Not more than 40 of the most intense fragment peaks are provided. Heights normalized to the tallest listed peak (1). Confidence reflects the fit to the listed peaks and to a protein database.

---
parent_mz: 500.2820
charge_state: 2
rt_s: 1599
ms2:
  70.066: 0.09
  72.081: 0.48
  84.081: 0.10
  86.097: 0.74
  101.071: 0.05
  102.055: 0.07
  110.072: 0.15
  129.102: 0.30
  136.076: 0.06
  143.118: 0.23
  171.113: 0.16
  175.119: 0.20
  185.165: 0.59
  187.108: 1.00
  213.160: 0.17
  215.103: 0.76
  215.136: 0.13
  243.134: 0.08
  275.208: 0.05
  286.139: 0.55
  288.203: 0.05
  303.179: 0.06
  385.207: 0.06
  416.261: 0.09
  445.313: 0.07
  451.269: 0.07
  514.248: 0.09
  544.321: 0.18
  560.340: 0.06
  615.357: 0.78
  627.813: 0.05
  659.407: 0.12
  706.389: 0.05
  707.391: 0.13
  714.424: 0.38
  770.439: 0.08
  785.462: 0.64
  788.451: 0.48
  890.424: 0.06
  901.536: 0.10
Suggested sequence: DVAVAQIQR (confidence 99%)
Mods: none
Error: -1.4 ppm
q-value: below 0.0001
Protein match: AI-2E family transporter (Pden_1300, A1B1L1)
Position in protein: 381-389
Neutral mass: 998.549 Da
Residues the ladder does not order: D1-V2
What each peak is:
imm. V 72.081
imm. L/I 86.097
imm. Q 101.071
int(VA-CO) 143.118
int(VA) 171.113
y1 175.119
a2 187.108
b2 215.103
b3 286.139
y2 303.179
b4 385.207
y3 416.261
y4 544.321
y5 615.357
y6 714.424
y7 785.462
Likely interfering peptide: VIEVDGLKK [z=2] - b2 213.160, y2 275.208, y4 445.313, y5 560.340, y6 659.407, y7 788.451, y8 901.536

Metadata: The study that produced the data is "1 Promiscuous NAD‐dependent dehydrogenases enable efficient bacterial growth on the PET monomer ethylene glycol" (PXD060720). Species of origin: Paracoccus denitrificans SD1. Experimental condition: material: cells. The protease here was trypsin. Acquisition details: instrument Orbitrap Exploris 480, fragmentation HCD.